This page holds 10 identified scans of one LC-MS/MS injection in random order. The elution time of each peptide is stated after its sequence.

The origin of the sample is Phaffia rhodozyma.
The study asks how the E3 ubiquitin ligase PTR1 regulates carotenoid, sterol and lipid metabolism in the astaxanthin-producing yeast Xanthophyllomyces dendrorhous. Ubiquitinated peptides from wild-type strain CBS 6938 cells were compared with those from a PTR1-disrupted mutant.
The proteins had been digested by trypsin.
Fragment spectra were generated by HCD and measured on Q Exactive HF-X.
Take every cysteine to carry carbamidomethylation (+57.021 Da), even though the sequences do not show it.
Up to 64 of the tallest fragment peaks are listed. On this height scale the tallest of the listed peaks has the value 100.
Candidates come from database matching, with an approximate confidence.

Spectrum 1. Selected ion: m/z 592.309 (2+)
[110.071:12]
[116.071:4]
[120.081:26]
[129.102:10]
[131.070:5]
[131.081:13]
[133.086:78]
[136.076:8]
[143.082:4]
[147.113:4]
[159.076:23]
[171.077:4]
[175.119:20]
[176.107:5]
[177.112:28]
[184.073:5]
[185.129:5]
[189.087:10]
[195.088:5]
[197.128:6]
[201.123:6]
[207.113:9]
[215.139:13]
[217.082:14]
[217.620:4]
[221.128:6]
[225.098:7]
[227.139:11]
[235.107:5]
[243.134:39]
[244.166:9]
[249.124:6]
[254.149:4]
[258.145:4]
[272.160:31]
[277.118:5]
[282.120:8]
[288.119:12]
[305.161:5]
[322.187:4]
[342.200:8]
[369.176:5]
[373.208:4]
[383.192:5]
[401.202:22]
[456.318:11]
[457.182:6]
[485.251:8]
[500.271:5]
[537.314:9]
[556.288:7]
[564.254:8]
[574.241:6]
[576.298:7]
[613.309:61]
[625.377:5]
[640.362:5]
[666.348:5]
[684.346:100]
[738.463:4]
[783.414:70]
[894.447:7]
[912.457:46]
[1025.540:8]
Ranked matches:
* SALEVAGAYFR [secure]
Peaks accounted for: y1 175.119, y2 322.187, y3 485.251, y4 556.288, y5 613.309, y6 684.346, y7 783.414, y8 912.457, y9 1025.540, b2 159.076, b3 272.160, b4 401.202, b5 500.271, y2-NH3 305.161, y8-H2O 894.447, b3-H2O 254.149, b4-H2O 383.192, a2 131.081, a3 244.166, a4 373.208, internal-AL 185.129, internal-AY-CO 207.113, internal-LE-CO 215.139, internal-AY 235.107, internal-LE 243.134, internal-LEV 342.200, F immonium 120.081, Y immonium 136.076
RT: 81.3 min

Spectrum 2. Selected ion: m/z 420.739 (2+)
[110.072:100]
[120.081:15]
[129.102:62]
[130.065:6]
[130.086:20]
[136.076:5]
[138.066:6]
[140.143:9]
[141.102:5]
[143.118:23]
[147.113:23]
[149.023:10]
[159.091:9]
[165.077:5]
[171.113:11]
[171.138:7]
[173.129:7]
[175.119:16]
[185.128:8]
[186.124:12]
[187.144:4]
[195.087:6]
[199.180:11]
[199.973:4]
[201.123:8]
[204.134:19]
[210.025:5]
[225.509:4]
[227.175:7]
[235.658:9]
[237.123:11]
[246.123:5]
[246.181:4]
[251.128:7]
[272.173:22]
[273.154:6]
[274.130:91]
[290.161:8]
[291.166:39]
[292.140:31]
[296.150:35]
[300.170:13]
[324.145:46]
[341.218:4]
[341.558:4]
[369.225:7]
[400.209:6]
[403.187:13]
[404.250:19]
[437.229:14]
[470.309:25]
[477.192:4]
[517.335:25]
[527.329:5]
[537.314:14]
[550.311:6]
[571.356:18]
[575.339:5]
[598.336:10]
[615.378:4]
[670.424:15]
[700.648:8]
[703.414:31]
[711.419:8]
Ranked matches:
* HWLLSGK [secure]
Peaks accounted for: y1 147.113, y2 204.134, y3 291.166, y4 404.250, y5 517.335, y6 703.414, b2 324.145, b3 437.229, b4 550.311, y1-H2O 129.102, y1-NH3 130.086, y2-H2O 186.124, y3-H2O 273.154, a2 296.150, H immonium 110.072, W immonium 159.091
RT: 42.5 min

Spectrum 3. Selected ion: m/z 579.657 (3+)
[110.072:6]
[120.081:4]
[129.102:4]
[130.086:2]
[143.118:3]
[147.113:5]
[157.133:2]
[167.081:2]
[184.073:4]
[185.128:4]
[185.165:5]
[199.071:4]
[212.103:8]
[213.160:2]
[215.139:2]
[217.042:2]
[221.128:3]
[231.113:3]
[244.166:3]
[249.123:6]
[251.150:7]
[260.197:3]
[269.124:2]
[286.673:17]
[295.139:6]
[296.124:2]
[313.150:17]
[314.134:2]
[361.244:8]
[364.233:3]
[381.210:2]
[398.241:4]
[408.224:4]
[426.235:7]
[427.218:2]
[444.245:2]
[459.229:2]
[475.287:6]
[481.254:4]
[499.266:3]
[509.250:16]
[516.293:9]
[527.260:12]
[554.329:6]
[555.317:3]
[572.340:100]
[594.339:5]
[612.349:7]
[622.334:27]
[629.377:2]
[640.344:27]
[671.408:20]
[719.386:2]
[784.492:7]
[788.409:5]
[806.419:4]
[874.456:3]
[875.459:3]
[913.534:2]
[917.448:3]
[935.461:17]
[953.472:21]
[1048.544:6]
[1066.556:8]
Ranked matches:
* EFLHLPSEIVPNTLK [secure]
Peaks accounted for: y1 147.113, y2 260.197, y3 361.244, y4 475.287, y5 572.340, y5²⁺ 286.673, y6 671.408, y7 784.492, y8 913.534, b4 527.260, b5 640.344, b8 953.472, b9 1066.556, y1-H2O 129.102, y1-NH3 130.086, y5-H2O 554.329, y5-NH3 555.317, b4-H2O 509.250, b5-H2O 622.334, b6-H2O 719.386, b7-H2O 806.419, b8-H2O 935.461, b9-H2O 1048.544, a2 249.123, a4 499.266, a5 612.349, internal-IV-CO 185.165, internal-PN 212.103, internal-IV 213.160, internal-TL 215.139, internal-LH 251.150, internal-PNT-H2O 295.139, internal-PSE-H2O 296.124, internal-PNT 313.150, internal-PSE 314.134, internal-LHL 364.233, internal-PNTL 426.235, internal-LPSE 427.218, H immonium 110.072, F immonium 120.081
Likely interfering peptide: LAVNMIPFPR, charge 2, m/z 579.33; its peaks: b2 185.128, b4 398.241, y4 516.293, y5 629.377, y7 874.456
RT: 85.2 min

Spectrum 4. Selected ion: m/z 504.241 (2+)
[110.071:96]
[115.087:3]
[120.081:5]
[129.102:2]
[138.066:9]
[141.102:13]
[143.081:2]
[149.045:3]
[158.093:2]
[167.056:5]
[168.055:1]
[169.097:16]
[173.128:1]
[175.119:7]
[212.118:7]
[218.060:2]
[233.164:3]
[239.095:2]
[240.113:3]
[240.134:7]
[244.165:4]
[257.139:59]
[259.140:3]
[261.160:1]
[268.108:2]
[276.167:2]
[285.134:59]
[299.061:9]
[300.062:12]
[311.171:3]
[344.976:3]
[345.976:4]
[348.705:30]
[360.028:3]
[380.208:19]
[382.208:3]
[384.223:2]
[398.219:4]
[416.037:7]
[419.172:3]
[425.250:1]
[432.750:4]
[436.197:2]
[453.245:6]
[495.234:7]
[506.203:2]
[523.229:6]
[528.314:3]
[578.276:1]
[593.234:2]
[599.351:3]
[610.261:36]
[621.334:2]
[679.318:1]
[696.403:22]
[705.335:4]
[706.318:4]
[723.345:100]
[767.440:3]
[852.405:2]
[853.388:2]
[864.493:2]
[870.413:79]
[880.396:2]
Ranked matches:
* HFLSSCTR [secure]
Peaks accounted for: y1 175.119, y2 276.167, y3 436.197, y4 523.229, y5 610.261, y6 723.345, y7 870.413, b2 285.134, b3 398.219, y1-NH3 158.093, y2-NH3 259.140, y3-NH3 419.172, y4-NH3 506.203, y5-NH3 593.234, y6-H2O 705.335, y6-NH3 706.318, y7-H2O 852.405, y7-NH3 853.388, b3-H2O 380.208, a2 257.139, p-H2O²⁺ 495.234, internal-FL-CO 233.164, internal-FL 261.160, H immonium 110.071, F immonium 120.081
Likely interfering peptide: AAPAPAAAAAPK, charge 2, m/z 503.79; its peaks: b2 143.081, b3 240.134, y2 244.165, b4 311.171, y6 528.314, y7 599.351, b8 621.334, y8 696.403, y9 767.440, y10 864.493
RT: 17.8 min

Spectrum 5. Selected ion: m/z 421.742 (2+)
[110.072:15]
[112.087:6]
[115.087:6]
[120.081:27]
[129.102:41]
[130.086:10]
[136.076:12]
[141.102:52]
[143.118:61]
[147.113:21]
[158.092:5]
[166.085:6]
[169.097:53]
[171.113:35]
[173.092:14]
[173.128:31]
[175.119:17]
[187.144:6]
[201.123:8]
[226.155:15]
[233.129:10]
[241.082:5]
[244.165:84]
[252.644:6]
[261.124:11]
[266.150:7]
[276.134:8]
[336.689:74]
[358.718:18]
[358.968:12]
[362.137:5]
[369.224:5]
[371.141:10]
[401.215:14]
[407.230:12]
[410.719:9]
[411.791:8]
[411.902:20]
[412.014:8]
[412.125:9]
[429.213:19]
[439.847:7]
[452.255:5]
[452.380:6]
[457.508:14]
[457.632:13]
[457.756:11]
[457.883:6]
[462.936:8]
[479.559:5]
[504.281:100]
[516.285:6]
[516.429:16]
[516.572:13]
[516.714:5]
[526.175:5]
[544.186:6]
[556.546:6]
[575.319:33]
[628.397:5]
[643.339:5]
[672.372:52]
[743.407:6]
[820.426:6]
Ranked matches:
* VAPAPYPK [secure]
Peaks accounted for: y1 147.113, y2 244.165, y3 407.230, y4 504.281, y4²⁺ 252.644, y5 575.319, y6 672.372, y6²⁺ 336.689, y7 743.407, b2 171.113, y1-H2O 129.102, y1-NH3 130.086, y2-H2O 226.155, a2 143.118, internal-AP-CO 141.102, internal-AP 169.097, internal-PY-CO 233.129, internal-PY 261.124, internal-PAP 266.150, internal-PAPY 429.213, Y immonium 136.076
RT: 22.6 min

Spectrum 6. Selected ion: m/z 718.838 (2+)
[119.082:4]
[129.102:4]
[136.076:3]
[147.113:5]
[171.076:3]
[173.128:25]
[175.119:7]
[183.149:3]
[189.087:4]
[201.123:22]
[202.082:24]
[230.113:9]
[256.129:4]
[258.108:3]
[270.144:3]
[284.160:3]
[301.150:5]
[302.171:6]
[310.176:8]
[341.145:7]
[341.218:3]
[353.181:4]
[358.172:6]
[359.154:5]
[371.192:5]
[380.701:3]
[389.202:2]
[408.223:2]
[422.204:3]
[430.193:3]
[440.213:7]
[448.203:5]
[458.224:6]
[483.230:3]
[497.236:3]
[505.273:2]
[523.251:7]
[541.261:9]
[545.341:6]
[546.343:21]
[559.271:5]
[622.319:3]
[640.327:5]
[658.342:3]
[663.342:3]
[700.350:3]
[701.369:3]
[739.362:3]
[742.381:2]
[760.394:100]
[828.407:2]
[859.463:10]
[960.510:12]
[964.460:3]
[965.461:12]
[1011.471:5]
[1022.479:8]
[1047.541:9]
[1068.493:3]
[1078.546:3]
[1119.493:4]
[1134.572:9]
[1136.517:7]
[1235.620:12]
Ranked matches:
* SNVNGPETNDVYK [secure]
Peaks accounted for: y1 147.113, y2 310.176, y6 739.362, y8 965.461, y8²⁺ 483.230, y9 1022.479, y10 1136.517, b2 202.082, b3 301.150, y1-H2O 129.102, y10-NH3 1119.493, Y immonium 136.076
Likely interfering peptide: TVTSSTVPSAATSAR, charge 2, m/z 718.37; its peaks: y1 175.119, b2 201.123, b3 302.171, b4 389.202, y5 505.273, y7 663.342, y8 760.394, y9 859.463, y10 960.510, y11 1047.541, y12 1134.572, y13 1235.620
RT: 30.3 min

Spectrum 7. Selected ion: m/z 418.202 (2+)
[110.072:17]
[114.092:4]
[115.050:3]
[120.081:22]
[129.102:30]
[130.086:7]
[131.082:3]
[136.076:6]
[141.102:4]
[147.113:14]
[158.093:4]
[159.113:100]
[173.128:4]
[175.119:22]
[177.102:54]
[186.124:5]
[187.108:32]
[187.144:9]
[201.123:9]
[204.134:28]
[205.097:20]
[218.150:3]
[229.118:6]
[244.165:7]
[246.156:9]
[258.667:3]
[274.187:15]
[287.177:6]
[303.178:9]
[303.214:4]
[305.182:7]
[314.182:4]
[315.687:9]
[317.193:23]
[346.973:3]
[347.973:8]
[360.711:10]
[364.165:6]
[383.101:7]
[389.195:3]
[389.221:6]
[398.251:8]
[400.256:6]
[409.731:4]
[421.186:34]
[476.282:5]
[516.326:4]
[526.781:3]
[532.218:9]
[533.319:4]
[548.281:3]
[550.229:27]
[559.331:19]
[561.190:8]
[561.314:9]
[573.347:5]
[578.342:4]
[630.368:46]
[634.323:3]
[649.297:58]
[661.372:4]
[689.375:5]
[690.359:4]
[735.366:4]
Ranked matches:
* SVVEGCGK [secure]
Peaks accounted for: y1 147.113, y2 204.134, y3 364.165, y4 421.186, y5 550.229, y6 649.297, b2 187.108, y1-H2O 129.102, y1-NH3 130.086, y2-H2O 186.124, y5-H2O 532.218, a2 159.113
RT: 8.6 min

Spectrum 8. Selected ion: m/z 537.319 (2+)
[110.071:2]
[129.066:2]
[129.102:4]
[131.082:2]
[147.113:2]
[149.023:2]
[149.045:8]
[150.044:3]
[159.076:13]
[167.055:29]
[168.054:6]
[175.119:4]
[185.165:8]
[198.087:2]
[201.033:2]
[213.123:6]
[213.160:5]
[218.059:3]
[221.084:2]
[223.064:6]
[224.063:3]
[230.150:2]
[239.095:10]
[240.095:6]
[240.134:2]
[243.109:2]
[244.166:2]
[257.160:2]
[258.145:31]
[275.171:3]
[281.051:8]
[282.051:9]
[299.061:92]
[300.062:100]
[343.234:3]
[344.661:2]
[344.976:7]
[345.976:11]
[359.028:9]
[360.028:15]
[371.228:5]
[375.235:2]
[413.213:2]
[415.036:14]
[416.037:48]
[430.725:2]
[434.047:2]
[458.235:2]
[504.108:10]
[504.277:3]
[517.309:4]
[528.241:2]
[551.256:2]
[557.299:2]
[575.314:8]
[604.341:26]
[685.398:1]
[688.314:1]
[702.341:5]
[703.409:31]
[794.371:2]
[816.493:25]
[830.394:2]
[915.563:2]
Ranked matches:
* TGVIVSK[GG]QK [secure]
Peaks accounted for: y1 147.113, y2 275.171, y3 517.309, y4 604.341, y5 703.409, y6 816.493, y7 915.563, b2 159.076, b3 258.145, b4 371.228, y1-H2O 129.102, y2-H2O 257.160, y5-H2O 685.398, b3-H2O 240.134, a2 131.082, a3 230.150, a4 343.234, internal-SK[GG]Q 458.235
RT: 12.1 min

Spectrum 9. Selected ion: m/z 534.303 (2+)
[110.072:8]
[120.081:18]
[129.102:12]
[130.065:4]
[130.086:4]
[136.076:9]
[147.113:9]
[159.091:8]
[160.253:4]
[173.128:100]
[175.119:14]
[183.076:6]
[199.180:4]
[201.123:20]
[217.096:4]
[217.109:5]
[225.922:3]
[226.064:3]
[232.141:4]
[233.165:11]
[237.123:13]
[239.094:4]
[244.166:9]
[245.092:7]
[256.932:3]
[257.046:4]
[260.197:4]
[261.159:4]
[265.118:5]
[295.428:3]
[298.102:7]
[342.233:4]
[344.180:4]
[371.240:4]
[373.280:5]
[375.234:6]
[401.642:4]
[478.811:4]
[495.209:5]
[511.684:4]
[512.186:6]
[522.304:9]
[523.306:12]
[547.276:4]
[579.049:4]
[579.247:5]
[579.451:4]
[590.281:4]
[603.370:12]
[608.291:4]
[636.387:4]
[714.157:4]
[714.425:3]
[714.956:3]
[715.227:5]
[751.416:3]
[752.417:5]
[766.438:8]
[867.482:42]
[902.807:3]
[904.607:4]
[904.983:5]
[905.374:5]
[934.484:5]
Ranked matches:
* SITYTELLK [secure]
Peaks accounted for: y1 147.113, y2 260.197, y3 373.280, y5 603.370, y6 766.438, y7 867.482, b2 201.123, y1-H2O 129.102, y1-NH3 130.086, a2 173.128, internal-TY-CO 237.123, internal-TY 265.118, internal-TEL 344.180, internal-TYTE 495.209, Y immonium 136.076
RT: 74.8 min

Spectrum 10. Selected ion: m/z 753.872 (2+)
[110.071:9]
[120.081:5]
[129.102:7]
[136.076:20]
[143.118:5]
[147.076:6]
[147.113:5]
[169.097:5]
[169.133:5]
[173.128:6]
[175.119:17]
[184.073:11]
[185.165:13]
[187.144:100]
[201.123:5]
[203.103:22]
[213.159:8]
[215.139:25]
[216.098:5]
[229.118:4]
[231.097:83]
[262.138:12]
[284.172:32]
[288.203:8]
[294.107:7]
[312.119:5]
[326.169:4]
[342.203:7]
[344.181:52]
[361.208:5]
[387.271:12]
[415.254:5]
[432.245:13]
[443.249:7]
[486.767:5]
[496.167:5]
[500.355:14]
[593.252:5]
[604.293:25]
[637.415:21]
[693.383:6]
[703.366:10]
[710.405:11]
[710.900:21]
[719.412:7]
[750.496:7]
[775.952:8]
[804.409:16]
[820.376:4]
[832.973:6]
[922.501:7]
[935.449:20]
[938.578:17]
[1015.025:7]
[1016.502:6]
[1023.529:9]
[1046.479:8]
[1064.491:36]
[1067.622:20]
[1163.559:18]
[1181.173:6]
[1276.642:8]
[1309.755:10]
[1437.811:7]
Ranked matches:
* TELVEMTVGDAVDK [secure]
Peaks accounted for: y1 147.113, y2 262.138, y3 361.208, y4 432.245, y6 604.293, y7 703.366, y8 804.409, y9 935.449, y10 1064.491, y11 1163.559, y12 1276.642, b2 231.097, b3 344.181, b4 443.249, y1-H2O 129.102, y10-H2O 1046.479, b3-H2O 326.169, a2 203.103, a4 415.254, internal-ELV 342.203
RT: 74.5 min